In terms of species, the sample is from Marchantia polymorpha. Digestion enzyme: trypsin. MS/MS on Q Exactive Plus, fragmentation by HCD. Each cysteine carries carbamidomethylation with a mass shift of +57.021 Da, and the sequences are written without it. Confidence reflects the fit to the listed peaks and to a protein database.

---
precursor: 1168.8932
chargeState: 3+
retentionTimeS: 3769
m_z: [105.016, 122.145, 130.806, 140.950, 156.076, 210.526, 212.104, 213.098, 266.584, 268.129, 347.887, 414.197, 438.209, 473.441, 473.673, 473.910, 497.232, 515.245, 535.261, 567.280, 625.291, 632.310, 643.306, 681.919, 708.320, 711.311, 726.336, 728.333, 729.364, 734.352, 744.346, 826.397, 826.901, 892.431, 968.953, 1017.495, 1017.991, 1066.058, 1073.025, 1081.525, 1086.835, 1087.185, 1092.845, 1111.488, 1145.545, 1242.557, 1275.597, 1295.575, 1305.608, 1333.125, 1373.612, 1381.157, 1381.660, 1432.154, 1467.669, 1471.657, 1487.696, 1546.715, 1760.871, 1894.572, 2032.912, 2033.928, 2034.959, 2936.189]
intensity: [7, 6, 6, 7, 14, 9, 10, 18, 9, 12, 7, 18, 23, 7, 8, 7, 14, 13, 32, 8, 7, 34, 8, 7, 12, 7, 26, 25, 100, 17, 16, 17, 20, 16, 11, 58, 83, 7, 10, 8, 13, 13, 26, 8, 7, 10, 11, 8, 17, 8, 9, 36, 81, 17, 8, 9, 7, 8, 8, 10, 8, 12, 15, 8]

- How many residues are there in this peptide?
  Peptide length = 35 residues.

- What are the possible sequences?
  GTAPSTQTPGGPYQQPPSTPSPGGHQVYPPPPQGH, 99%

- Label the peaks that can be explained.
    156.076 y1
  213.098 y2
  438.209 y4
  535.261 y5
  632.310 y6
  729.364 y7
  892.431 y8
  734.352 y14(2+)
  826.397 y16(2+)
  968.953 y19(2+)
  1017.495 y20(2+)
  1081.525 y21(2+)
  1145.545 y22(2+)
  1275.597 y24(2+)
  1381.157 y27(2+)
  414.197 b5
  515.245 b6
  643.306 b7
  744.346 b8
  1471.657 b15
  1073.025 y21-NH3(2+)
  212.104 b3-H2O
  497.232 b6-H2O
  625.291 b7-H2O
  726.336 b8-H2O
  826.901 y16(2+)+i
  1017.991 y20(2+)+i
  1381.660 y27(2+)+i

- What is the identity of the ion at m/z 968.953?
  mz=968.953; ion=y19(2+); description=the last 19 residues (PSTPSPGGHQVYPPPPQGH), charge 2+

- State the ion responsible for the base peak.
  At m/z 729.364 the ion is y7, which denotes the last 7 residues (PPPPQGH), charge 1+.

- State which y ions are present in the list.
  y1, y2, y4, y5, y6, y7, y8, y14, y16, y19, y20, y21, y22, y24 and y27.

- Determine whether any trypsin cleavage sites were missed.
  None present.